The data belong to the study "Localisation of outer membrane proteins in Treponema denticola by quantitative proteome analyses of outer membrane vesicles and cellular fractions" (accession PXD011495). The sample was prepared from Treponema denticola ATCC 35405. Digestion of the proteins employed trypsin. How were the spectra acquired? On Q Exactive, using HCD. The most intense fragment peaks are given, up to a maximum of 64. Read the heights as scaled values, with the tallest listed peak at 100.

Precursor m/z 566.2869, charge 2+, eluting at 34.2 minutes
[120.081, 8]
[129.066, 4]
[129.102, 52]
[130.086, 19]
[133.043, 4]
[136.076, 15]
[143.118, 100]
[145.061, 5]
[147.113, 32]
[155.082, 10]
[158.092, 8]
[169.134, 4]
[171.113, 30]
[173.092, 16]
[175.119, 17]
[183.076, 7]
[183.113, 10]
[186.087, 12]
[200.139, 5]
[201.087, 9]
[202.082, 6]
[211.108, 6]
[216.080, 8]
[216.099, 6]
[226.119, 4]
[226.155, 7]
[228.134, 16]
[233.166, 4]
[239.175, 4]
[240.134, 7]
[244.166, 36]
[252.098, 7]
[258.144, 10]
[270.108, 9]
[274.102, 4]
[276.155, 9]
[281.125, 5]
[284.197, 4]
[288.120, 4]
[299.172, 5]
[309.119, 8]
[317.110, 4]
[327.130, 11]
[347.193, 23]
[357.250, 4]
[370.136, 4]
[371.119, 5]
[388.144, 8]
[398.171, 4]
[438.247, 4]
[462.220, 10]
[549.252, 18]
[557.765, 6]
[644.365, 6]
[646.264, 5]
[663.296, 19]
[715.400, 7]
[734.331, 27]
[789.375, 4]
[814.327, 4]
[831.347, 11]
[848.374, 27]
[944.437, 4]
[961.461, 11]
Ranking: {"GILNANSDAEK": 0.99}
PTMs: none
Elemental formula: C46H78N14O19
Theoretical neutral mass: 1130.5568 Da
Precursor mass error: +2.2 ppm
Backbone bonds with an ion: 9 of 10
Protein match: TPR domain protein (TDE_1220, Q73ND5)
Taxon: Treponema denticola
Fragment ions:
* 147.113 = y1+
* 276.155 = y2+
* 347.193 = y3+
* 462.220 = y4+
* 549.252 = y5+
* 663.296 = y6+
* 734.331 = y7+
* 848.374 = y8+
* 961.461 = y9+
* 171.113 = b2+
* 284.197 = b3+
* 129.102 = y1-H2O+
* 130.086 = y1-NH3+
* 258.144 = y2-H2O+
* 646.264 = y6-NH3+
* 831.347 = y8-NH3+
* 944.437 = y9-NH3+
* 143.118 = a2+
* 158.092 = int(NA-CO)
* 173.092 = int(AE-CO)
* 183.076 = int(AE-H2O)
* 186.087 = int(NA)
* 200.139 = int(LN-CO)
* 201.087 = int(AE)
* 202.082 = int(NS)
* 228.134 = int(LN)
* 274.102 = int(SDA)
* 299.172 = int(LNA)
* 317.110 = int(NSD)
* 388.144 = int(ANSD)